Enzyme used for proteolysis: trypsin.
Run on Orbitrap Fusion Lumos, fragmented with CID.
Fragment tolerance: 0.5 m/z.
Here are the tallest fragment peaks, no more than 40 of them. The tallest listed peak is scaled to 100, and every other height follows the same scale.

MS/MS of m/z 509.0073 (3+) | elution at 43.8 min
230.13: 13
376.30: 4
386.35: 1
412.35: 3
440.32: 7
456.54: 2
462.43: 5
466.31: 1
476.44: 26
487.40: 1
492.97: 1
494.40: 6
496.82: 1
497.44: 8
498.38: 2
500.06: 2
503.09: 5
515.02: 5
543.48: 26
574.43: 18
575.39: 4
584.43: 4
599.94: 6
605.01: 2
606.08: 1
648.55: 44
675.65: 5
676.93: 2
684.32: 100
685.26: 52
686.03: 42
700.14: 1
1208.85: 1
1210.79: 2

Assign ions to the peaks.
y2-18^2+ 230.13, y1 376.30, a2 412.35, b2 440.32, b5^2+ 476.44, b3 497.44, b3 isotope 498.38, parent-18^3+ 503.09, y5^2+ 515.02, y6^2+ 543.48, y3 574.43, y7^2+ 599.94

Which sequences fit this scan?
(+229.16)-PIGPK(+229.16)PTK(+229.16) (0.99)

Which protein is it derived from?
Monocarboxylate transporter 1 (SLC16A1, P53985), residues 197 to 204.

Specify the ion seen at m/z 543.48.
m/z 543.48 corresponds to y6^2+, i.e. the last 6 residues (GPKPTK), charge 2+.